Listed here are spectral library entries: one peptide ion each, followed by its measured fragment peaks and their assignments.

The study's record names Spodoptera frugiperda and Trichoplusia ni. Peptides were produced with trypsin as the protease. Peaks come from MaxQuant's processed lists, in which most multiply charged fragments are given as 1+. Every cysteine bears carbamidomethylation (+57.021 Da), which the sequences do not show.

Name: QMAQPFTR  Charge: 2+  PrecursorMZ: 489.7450
110.072 , 55; 112.087 , 6 [imm. R-17]; 115.087 , 5; 120.081 , 28 [imm. F]; 129.066 , 6; 129.102 , 31; 130.086 , 15; 136.076 , 100
143.118 , 7; 147.113 , 26; 157.097 , 8; 157.133 , 9; 158.092 , 13 [y1-17]; 159.112 , 5; 166.098 , 7; 167.081 , 20
173.128 , 6; 175.119 , 87 [y1]; 183.056 , 5; 184.108 , 11; 185.092 , 9; 187.144 , 27; 199.108 , 7; 200.102 , 8
201.123 , 7; 207.113 , 30; 214.101 , 18; 215.139 , 23; 227.102 , 9; 232.111 , 5 [a2]; 235.108 , 12; 240.134 , 8
242.096 , 10 [b2-18]; 248.161 , 5; 249.160 , 6; 258.144 , 33; 267.114 , 6; 273.118 , 7; 276.154 , 24; 280.166 , 7
288.203 , 23; 299.139 , 10; 314.117 , 7 [b3-17]; 331.141 , 5 [b3]; 360.150 , 7; 377.193 , 19; 458.307 , 10; 472.239 , 13
485.248 , 7; 503.262 , 10 [y4-17]; 520.288 , 51 [y4]; 557.377 , 9; 559.319 , 15; 598.335 , 7; 631.318 , 5 [y5-17]; 648.346 , 6 [y5]
652.329 , 6; 656.372 , 32; 694.437 , 7; 719.382 , 30 [y6]; 743.404 , 15; 758.318 , 6; 815.390 , 6; 960.471 , 10
Confidence: confident, 98%